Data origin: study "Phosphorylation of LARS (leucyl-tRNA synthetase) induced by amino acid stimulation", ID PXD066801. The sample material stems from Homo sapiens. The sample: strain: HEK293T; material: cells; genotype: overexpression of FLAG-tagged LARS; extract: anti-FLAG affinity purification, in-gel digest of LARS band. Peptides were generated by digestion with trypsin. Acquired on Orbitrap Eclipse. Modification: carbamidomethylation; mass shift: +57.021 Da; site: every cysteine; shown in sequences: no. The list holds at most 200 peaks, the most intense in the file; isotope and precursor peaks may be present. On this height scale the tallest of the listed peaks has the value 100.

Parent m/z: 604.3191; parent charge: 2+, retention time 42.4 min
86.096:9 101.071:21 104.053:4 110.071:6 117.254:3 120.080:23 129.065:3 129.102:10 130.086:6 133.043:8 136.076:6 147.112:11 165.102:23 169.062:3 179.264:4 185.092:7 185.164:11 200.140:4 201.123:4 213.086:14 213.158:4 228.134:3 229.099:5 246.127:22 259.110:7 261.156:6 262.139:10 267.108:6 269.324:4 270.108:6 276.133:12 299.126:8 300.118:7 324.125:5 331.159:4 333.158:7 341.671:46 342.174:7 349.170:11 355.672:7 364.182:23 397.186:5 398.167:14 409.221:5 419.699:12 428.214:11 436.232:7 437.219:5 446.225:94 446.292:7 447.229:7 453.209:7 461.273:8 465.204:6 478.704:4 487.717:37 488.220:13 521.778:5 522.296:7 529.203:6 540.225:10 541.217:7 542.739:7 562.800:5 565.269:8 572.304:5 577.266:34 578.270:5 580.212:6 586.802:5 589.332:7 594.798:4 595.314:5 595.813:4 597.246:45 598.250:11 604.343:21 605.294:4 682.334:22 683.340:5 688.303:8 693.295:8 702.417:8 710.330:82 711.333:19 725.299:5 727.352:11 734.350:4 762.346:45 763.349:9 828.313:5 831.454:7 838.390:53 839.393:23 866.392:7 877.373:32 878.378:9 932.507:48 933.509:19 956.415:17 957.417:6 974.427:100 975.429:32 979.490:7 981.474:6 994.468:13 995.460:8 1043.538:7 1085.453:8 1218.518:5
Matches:
#1 FQTEIQTVNK - high
Precursor error: -0.7 ppm
Cleavages seen: 7 of 9
Protein's organism: Homo sapiens
Observed mass: 1206.624 Da
Order not fixed by the main ion series: F1-Q2, T7-V8
Ion assignments: 932.51 (y8), 120.08 (imm. F), 101.07 (imm. Q), 933.51 (y8 isotope), 276.13 (b2), 147.11 (y1), 129.10 (y1-H2O), 86.10 (imm. L/I), 461.27 (y4), 702.42 (y6), 831.45 (y7), 259.11 (b2-NH3), 589.33 (y5), 1043.54 (y9-NH3), 130.09 (y1-NH3), 261.16 (y2), 521.78 (y9-H2O++), 572.30 (y5-NH3), 595.31 (precursor-H2O++), 595.81 (precursor-H2O++ isotope)